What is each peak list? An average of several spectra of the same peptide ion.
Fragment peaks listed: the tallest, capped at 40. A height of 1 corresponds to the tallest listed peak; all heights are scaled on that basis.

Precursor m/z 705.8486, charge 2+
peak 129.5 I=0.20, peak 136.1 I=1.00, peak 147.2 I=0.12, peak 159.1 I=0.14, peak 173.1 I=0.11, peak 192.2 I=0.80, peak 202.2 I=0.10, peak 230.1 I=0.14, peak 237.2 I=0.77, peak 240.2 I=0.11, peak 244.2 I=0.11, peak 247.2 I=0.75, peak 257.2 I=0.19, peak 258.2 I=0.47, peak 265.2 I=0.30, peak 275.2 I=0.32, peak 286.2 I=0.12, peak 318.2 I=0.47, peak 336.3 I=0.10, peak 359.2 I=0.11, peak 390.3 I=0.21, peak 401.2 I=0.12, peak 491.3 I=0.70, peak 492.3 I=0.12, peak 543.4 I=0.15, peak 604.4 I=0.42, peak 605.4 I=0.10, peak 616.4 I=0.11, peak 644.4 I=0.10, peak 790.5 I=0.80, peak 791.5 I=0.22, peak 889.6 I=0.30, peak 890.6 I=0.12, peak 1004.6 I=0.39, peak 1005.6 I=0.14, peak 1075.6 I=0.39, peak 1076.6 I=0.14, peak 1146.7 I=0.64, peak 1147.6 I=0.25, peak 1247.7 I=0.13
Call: YTAADVWITDQK
Conf.: high
Formula: C64H95N15O21; Calculated mass: 1409.6827 Da; Order not fixed by the main ion series: none
Annotated peaks:
  147.2 y1
  159.1 imm W
  237.2 a2
  247.2 b2-H2O
  257.2 y2-H2O
  258.2 y2-NH3
  265.2 b2
  275.2 y2
  318.2 b3-H2O
  336.3 b3
  390.3 y3
  491.3 y4
  492.3 y4 13C
  604.4 y5
  605.4 y5 13C
  790.5 y6
  791.5 y6 13C
  889.6 y7
  890.6 y7 13C
  1004.6 y8
  1005.6 y8 13C
  1075.6 y9
  1076.6 y9 13C
  1146.7 y10
  1147.6 y10 13C
  1247.7 y11

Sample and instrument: The sample derives from Zea mays. Ions fragmented via HCD. Fragment m/z values are accurate only to about 0.5.